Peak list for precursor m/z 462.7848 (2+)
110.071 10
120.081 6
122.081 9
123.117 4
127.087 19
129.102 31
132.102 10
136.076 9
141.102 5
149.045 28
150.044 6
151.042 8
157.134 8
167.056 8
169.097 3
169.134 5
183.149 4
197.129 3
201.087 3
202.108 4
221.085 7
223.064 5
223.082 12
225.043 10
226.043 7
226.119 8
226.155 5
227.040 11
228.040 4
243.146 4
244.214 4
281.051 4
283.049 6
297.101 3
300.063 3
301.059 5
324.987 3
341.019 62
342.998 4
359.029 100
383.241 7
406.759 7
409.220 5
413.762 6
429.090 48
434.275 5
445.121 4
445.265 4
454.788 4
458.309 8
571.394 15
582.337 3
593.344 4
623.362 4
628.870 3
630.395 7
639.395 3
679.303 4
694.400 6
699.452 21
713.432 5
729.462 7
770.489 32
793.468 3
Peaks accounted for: 132.10 is y1 | 458.31 is y4 | 571.39 is y5 | 699.45 is y6 | 770.49 is y7 | 434.28 is y8++ | 226.12 is b3 | 623.36 is b6 | 694.40 is b7 | 793.47 is b8 | 127.09 is a2
Best candidate: GPAQIRAVL
Certainty: 99%
Modifications: none; Precursor error: -0.2 ppm; Bonds covered: 8 of 8; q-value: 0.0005; Protein match: Alpha-N-acetylglucosaminidase (NAGLU, P54802); Residues: 362-370; Taxon: Homo sapiens; Observed mass: 923.555 Da

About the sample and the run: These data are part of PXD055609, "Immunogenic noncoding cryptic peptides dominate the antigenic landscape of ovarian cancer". Sample origin: Homo sapiens. Sample details: clinical group: metastatic ovarian cancer; extract: HLA class I immunopeptidome. The spectra come from peptides that were not subjected to protease digestion. MS instrument: Orbitrap Eclipse | fragmentation: HCD.